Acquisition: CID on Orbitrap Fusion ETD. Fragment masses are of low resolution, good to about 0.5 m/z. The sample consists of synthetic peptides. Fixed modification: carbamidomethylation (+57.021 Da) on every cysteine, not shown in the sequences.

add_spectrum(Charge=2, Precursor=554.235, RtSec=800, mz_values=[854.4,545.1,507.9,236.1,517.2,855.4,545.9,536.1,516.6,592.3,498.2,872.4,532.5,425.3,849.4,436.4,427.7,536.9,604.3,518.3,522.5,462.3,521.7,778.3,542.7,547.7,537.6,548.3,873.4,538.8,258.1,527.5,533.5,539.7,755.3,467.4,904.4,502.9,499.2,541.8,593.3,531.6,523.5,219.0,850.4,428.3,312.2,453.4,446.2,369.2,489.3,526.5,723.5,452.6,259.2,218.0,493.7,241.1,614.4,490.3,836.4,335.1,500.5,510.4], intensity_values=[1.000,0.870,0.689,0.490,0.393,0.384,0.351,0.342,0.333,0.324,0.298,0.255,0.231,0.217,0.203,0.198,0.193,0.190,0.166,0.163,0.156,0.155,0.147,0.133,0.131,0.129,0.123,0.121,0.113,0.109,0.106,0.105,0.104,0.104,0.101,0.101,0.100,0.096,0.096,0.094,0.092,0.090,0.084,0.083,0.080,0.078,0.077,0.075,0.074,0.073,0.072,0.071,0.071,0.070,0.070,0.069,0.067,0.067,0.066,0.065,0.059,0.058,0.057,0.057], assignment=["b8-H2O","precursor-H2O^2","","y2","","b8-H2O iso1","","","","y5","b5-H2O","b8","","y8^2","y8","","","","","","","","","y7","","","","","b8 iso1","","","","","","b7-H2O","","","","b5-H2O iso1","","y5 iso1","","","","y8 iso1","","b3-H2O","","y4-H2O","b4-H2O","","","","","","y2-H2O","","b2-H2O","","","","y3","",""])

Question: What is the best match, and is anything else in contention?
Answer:
- EEAGEKEVCG 0.99

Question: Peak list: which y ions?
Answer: y2, y3, y5, y7 and y8.

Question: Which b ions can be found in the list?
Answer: b8.